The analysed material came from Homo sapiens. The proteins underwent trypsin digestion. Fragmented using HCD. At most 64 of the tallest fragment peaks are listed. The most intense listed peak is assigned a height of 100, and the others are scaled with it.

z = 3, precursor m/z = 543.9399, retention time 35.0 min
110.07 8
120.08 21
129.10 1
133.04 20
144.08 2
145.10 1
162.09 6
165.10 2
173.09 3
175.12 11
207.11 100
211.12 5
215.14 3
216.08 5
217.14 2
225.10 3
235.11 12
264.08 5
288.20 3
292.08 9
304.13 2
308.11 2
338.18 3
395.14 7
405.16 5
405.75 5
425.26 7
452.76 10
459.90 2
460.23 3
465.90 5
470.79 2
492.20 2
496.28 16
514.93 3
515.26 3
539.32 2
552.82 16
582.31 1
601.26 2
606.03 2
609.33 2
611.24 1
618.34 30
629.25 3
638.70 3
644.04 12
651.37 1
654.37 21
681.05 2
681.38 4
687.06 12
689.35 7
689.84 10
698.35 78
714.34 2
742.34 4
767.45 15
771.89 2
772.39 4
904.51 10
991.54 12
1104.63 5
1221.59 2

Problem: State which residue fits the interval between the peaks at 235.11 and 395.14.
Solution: A gap of 160.03 fits cysteine (C) with carbamidomethylation, residue mass 160.03.

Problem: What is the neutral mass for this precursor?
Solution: Subtract 1.00728 from the m/z and multiply the result by 3: 1628.798 Da.

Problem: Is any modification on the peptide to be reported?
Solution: Yes. Modification list: carbamidomethylation on C3.

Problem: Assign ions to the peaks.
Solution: 175.12 (y1 +R), 288.20 (y2 +I), 425.26 (y3 +H), 654.37 (y5 +TQ), 767.45 (y6 +L), 904.51 (y7 +H), 452.76 (y7++), 991.54 (y8 +S), 496.28 (y8++), 1104.63 (y9 +L), 552.82 (y9++), 618.34 (y10++ +M), 698.35 (y11++ +C(cam)), 465.90 (y11+++), 771.89 (y12++ +F), 514.93 (y12+++), 235.11 (b2 +SF), 395.14 (b3 +C(cam)), 609.33 (y10-H2O++), 689.35 (y11-H2O++), 689.84 (y11-NH3++), 207.11 (a2), 215.14 (internal LT), 225.10 (internal SH), 264.08 (internal C(cam)M-CO), 292.08 (internal C(cam)M), 308.11 (internal FC(cam)), 338.18 (internal LSH), 405.16 (internal C(cam)ML), 492.20 (internal C(cam)MLS), 110.07 (imm H), 120.08 (imm F), 133.04 (imm C(cam)), 515.26 (y12+++ isotope), 772.39 (y12++ isotope)

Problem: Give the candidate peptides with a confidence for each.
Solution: SFC(cam)MLSHLTQHIR [almost certain]